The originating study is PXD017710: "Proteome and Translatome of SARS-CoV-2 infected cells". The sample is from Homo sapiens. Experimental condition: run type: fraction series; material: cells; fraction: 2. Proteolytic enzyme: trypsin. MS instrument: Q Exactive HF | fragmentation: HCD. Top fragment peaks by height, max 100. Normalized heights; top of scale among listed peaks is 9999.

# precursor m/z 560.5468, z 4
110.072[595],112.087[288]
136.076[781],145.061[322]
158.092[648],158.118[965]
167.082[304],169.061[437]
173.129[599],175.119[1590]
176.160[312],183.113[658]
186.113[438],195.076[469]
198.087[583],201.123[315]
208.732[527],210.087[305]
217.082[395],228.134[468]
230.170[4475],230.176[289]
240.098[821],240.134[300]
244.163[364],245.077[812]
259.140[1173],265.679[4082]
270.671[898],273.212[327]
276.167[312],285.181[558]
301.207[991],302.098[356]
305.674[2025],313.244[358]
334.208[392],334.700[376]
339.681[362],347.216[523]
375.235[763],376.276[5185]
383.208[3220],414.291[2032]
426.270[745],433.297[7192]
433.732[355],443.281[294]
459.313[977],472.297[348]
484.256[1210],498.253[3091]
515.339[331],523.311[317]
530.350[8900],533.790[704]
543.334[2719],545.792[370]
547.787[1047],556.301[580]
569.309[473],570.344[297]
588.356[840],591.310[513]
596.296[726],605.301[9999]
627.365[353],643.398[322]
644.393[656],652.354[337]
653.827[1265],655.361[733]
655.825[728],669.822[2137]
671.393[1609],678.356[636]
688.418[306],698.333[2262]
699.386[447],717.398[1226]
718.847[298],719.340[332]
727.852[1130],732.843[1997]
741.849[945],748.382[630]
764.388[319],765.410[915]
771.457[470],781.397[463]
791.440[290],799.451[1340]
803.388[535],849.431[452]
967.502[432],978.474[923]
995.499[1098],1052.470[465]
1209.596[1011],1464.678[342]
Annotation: y1 376.28; y2 433.30; y3 530.35; y3(2+) 265.68; y4 644.39; b2(2+) 244.16; b4 765.41; b4(2+) 383.21; b5(2+) 433.73; b6 995.50; b6(2+) 498.25; b7(2+) 547.79; b8 1209.60; b8(2+) 605.30; b9(2+) 669.82; b10(2+) 698.33; b11(2+) 741.85; y4-NH3 627.37; y11-H2O(2+) 678.36; b4-NH3 748.38; b5-NH3 849.43; b6-NH3 978.47; b8-H2O(2+) 596.30; b11-H2O 1464.68; b11-H2O(2+) 732.84; a6 967.50; internal GS 145.06; internal SL-CO 173.13; internal SL-H2O 183.11; internal SL 201.12; internal DT 217.08; internal LN 228.13; internal DE 245.08; internal DEG 302.10; imm R-NH3 112.09; imm Y 136.08; cleaved tag 230.17
Top hit: [TMT6plex]-TRYDTEVDEGSLNPGK[TMT6plex] 99%
Modified residues: a TMT 6/10/11-plex tag on the N-terminus and a TMT 6/10/11-plex tag on K16; Molecular formula: C90[13C]8H157N23[15N]2O34; Calculated monoisotopic mass: 2238.1534 Da; Precursor mass error: +2.1 ppm; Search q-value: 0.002; From protein: Hexokinase HKDC1 (HKDC1, Q2TB90); Organism: Homo sapiens; Observed mass: 2238.158 Da